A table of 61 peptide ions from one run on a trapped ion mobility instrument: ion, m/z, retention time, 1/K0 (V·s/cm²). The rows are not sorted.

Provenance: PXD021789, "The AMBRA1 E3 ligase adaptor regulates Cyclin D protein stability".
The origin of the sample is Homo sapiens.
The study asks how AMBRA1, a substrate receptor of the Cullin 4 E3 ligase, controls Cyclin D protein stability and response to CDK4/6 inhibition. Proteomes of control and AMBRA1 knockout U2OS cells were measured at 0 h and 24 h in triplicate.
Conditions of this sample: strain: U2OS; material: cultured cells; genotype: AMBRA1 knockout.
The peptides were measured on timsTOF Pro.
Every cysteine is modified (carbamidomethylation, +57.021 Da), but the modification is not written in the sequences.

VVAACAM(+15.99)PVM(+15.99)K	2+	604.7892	6.9	0.921
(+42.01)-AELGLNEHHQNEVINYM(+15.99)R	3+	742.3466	18.1	0.941
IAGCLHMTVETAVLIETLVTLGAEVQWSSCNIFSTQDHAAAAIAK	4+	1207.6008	46.9	1.258
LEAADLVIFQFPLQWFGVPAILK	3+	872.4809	47.0	1.004
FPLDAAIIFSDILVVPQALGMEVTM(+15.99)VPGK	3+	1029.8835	47.0	1.226
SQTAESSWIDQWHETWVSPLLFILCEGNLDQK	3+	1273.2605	43.4	1.170
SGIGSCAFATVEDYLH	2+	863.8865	29.1	1.109
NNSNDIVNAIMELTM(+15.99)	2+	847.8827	37.4	1.070
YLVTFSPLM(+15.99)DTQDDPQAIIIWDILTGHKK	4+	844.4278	39.7	0.993
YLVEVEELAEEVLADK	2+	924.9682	38.0	1.147
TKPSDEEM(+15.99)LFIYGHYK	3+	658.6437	18.0	0.931
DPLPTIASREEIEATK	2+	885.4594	18.1	1.154
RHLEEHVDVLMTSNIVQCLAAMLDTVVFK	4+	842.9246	46.6	0.938
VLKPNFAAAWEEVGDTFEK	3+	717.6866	29.1	0.932
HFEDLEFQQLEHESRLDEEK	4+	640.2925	20.4	0.908
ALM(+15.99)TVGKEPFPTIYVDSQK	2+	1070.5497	21.8	1.271
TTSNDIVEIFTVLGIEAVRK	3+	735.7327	39.5	0.993
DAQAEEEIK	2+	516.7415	3.7	0.866
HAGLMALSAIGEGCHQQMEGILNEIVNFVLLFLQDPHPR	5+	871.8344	47.1	1.096
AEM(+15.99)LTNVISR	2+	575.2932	14.0	0.910
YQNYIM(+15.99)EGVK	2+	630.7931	12.3	0.961
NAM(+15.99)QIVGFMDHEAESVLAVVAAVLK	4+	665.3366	47.0	0.943
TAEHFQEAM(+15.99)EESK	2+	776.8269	4.1	1.012
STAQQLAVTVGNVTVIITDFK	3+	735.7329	37.8	0.990
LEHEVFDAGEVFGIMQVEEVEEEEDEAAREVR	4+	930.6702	33.2	1.130
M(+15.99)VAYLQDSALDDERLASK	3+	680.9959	18.6	0.960
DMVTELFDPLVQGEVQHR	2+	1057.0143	32.1	1.231
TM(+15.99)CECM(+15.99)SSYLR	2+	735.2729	8.5	0.984
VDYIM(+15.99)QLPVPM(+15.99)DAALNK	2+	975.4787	24.3	1.181
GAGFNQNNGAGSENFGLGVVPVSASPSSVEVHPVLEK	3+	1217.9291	27.0	1.134
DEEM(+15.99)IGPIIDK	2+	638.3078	16.1	0.949
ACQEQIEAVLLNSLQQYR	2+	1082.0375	33.0	1.227
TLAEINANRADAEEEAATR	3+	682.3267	13.5	0.872
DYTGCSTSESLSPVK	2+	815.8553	13.6	1.066
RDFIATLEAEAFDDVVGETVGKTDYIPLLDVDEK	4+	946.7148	42.0	0.969
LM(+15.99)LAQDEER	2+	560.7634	8.5	0.886
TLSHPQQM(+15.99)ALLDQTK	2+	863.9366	11.6	1.107
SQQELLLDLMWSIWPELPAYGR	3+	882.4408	46.9	0.995
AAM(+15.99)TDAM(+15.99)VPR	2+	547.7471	5.0	0.861
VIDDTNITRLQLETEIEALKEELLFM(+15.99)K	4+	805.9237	37.2	1.013
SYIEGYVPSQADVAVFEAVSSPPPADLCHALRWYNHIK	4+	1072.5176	34.1	1.002
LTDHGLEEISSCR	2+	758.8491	12.8	1.028
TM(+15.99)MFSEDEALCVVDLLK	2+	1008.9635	34.7	1.194
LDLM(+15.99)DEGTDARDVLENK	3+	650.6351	19.1	0.897
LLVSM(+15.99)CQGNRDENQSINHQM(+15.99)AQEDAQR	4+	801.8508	10.1	0.911
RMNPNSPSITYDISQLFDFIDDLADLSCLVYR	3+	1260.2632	47.1	1.185
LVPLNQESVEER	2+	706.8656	14.6	0.987
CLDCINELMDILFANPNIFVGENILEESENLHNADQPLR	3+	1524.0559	46.9	1.244
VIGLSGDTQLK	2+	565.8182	5.4	0.937
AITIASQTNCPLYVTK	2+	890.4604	19.7	1.119
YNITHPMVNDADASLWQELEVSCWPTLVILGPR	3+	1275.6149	40.5	1.172
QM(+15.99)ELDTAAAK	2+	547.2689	4.6	0.881
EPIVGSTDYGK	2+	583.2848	10.6	0.914
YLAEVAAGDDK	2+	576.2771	10.2	0.886
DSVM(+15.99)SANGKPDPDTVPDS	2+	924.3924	9.8	1.096
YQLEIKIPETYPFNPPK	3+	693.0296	27.4	0.935
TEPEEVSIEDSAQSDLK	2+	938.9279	16.9	1.130
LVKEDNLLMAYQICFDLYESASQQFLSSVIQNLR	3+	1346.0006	46.9	1.224
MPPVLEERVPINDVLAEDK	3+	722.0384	25.7	0.890
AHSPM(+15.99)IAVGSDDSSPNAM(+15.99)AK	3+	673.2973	9.5	0.864
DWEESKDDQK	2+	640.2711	0.2	0.936